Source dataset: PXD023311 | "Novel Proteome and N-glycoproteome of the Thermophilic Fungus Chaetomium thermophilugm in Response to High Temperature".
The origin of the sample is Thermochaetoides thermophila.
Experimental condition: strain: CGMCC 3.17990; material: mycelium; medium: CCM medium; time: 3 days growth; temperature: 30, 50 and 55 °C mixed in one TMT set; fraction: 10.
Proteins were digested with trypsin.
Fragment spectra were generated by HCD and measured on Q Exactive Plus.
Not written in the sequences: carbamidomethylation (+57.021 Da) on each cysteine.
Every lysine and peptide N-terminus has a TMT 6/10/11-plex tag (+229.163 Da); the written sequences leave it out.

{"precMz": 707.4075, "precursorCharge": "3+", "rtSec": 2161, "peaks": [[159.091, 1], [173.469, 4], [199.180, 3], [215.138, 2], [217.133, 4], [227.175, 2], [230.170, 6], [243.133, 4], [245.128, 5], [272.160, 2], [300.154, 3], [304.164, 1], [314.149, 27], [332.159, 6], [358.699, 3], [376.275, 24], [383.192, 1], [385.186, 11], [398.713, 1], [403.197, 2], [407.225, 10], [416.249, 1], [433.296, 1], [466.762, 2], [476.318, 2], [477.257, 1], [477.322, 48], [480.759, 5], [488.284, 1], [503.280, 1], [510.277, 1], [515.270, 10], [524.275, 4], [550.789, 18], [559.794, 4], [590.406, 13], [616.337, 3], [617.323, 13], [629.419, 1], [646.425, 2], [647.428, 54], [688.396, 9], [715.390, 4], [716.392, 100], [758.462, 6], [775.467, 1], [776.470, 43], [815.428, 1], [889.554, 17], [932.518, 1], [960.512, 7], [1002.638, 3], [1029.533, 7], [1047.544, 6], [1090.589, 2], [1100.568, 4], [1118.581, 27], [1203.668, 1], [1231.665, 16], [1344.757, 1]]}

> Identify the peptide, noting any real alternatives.
WSNVPFSALIEGITK (confidence 0.99)

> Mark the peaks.
159.091,imm W
199.180,int LI-CO
215.138,int IT
217.133,int PF-CO
227.175,int LI
230.170,whole tag
243.133,int IE
245.128,int PF
272.160,int SAL
300.154,int IEG
314.149,int PFS-H2O
332.159,int PFS
376.275,y1
403.197,int PFSA
416.249,b1
477.322,y2
503.280,b2
590.406,y3
617.323,b3
629.419,y4-H2O
647.428,y4
688.396,a4
716.392,b4
758.462,y5-H2O
776.470,y5
889.554,y6
932.518,a6
960.512,b6
1002.638,y7
1029.533,b7-H2O
1047.544,b7
1090.589,a8
1100.568,b8-H2O
1118.581,b8
1203.668,a9
1231.665,b9
1344.757,b10

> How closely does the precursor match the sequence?
The error is -3.6 ppm relative to the theoretical m/z of 707.4101.